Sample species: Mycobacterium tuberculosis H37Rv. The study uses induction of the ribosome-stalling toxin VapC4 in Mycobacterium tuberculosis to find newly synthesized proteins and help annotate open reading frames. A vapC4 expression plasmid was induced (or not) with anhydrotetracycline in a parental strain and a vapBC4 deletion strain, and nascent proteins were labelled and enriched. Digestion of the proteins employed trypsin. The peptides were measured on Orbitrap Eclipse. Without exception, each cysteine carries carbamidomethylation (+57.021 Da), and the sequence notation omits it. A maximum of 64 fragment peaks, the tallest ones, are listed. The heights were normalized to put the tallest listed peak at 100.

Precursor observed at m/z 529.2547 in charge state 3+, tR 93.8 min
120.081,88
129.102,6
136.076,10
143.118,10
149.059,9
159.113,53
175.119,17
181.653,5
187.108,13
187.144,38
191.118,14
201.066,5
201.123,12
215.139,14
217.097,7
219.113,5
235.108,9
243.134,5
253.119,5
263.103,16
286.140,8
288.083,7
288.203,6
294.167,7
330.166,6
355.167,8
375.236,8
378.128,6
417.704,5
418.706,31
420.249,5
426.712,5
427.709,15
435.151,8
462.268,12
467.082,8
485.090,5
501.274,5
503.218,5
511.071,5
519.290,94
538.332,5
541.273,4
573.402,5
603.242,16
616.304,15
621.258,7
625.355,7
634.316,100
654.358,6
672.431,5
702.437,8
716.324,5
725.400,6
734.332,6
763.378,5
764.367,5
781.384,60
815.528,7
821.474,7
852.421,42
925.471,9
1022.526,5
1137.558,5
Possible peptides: {"SVFDDGLAFDGSSIR": "confident"}
Mods: none
Precursor error: +0.2 ppm
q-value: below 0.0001
Protein match: Glutamine synthetase (glnA1, P9WN39)
Order not shown by the fragments: S1-V2, F3-D4
Labelled peaks:
- 175.119: y1+
- 288.203: y2+
- 375.236: y3+
- 462.268: y4+
- 519.290: y5+
- 634.316: y6+
- 781.384: y7+
- 852.421: y8+
- 426.712: y8++
- 1022.526: y10+
- 1137.558: y11+
- 187.108: b2+
- 621.258: b6+
- 734.332: b7+
- 501.274: y5-H2O+
- 616.304: y6-H2O+
- 763.378: y7-H2O+
- 603.242: b6-H2O+
- 716.324: b7-H2O+
- 159.113: a2+
- 191.118: int. AF-CO
- 201.123: int. SI
- 219.113: int. AF
- 235.108: int. FD-CO
- 263.103: int. FD
- 286.140: int. DGL
- 288.083: int. DDG
- 378.128: int. FDD
- 435.151: int. FDDG
- 120.081: immonium F